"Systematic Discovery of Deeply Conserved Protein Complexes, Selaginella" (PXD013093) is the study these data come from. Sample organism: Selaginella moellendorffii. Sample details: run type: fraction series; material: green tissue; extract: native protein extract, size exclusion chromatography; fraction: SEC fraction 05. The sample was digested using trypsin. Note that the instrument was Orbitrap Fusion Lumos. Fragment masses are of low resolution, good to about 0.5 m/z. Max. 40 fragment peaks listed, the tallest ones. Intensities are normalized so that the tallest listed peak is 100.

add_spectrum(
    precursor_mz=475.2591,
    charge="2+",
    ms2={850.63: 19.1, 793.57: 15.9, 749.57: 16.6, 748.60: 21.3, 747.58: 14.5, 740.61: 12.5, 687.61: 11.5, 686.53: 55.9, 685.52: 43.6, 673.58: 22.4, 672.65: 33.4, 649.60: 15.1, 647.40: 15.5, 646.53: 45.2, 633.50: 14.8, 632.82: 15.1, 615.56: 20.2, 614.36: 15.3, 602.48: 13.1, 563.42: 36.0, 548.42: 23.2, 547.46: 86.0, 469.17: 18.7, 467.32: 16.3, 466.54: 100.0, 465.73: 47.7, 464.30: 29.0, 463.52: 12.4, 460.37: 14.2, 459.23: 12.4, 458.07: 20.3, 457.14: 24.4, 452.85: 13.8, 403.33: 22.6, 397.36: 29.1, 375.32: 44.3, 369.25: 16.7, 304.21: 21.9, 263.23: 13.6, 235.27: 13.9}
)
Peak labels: 375.32 y3+ +NNK; 547.46 y5+ +AT; 646.53 y6+ +V; 793.57 y7+ +F; 397.36 y7++; 850.63 y8+ +G; 304.21 b3+ +VGF; 403.33 b4+ +V; 466.54 precursor-H2O++; 548.42 y5+ iso1; 647.40 y6+ iso1
Hits:
1. VGFVATNNK | 99%
PTMs: none | Chemical formula: C42H68N12O13 | Intensity explained: 41% | Backbone bonds with an ion: 5 of 8